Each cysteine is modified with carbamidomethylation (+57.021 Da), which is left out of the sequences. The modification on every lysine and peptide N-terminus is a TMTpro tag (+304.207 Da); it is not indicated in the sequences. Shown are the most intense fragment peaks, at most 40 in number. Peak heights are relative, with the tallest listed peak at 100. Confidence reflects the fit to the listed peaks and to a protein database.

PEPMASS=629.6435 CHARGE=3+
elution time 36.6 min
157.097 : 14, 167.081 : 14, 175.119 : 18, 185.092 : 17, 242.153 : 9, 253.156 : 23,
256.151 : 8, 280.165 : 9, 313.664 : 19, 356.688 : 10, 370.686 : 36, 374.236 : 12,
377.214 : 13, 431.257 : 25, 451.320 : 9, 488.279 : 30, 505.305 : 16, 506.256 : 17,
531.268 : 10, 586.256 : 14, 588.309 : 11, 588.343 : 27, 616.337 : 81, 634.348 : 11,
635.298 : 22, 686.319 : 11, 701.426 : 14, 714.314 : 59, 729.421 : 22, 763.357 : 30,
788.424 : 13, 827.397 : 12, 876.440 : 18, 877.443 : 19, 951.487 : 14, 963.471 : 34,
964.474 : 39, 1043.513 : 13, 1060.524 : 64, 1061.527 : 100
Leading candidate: S[+79.9663]GGQLPSLQEETTR - 99%
PTMs: phosphorylation on S1 | Precursor mass error: -1.1 ppm | Explained intensity: 61% | Cleavages seen: 10 of 13 | Residues the ladder does not order: S1-G3
Peak assignments:
- b4-98, 616.34
- y9, 1060.52
- b4, 714.31
- y8+i, 964.47
- y8, 963.47
- b3-98, 488.28
- y6, 763.36
- b2-98, 431.26
- y5, 635.30
- b5-98, 729.42
- y7+i, 877.44
- y7, 876.44
- y1, 175.12
- int. PS, 185.09
- y4, 506.26
- b3, 586.26
- int. PS-18, 167.08
- int. PS-28, 157.10
- y3, 377.21
- b5, 827.40
- a4, 686.32

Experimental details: The origin of the sample is Homo sapiens. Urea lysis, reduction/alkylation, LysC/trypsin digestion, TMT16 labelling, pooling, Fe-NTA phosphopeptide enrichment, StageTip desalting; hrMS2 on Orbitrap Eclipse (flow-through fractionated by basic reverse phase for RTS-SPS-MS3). Protease: trypsin. The instrument in this experiment was Orbitrap Eclipse; ions were fragmented by HCD.